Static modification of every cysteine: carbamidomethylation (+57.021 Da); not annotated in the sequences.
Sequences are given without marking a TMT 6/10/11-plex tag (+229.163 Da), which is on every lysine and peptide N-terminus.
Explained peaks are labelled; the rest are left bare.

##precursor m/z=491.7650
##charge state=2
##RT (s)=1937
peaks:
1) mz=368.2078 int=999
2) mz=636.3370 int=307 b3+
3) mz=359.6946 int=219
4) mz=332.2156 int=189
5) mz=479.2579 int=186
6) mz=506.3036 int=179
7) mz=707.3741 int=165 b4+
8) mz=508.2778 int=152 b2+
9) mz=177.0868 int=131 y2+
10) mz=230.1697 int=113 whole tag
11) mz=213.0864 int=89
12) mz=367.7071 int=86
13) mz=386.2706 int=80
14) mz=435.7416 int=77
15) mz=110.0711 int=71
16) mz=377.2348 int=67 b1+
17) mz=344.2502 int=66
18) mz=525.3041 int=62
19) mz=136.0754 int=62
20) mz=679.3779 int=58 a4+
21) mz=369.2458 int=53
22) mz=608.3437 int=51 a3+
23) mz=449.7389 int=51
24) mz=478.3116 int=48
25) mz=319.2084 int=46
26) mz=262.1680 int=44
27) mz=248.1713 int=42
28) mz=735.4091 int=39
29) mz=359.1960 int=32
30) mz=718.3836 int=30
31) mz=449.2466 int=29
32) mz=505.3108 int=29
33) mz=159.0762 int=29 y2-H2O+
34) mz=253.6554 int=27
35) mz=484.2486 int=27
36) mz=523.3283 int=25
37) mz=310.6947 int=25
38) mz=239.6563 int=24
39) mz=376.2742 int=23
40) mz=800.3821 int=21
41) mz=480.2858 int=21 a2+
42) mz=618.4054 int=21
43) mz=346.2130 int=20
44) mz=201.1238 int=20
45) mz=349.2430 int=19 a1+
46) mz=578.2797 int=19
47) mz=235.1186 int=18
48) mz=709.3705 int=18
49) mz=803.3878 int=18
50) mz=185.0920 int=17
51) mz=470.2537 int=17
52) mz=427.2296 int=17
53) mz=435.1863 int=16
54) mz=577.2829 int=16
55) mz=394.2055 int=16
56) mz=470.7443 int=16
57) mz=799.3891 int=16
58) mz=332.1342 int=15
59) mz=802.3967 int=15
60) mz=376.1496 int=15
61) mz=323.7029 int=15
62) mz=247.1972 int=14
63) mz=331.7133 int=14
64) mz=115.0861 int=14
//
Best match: FMQAVTG (confidence 0.90)
Intensity explained: 25%; Organism: Homo sapiens; Neutral mass: 981.515 Da; Termini: one end was not made by the enzyme

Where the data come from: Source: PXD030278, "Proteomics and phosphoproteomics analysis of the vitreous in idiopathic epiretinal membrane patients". The sample analysed here came from Homo sapiens. The sample: material: vitreous humor. Digestion was done with trypsin. Instrument: Orbitrap Exploris 480, HCD.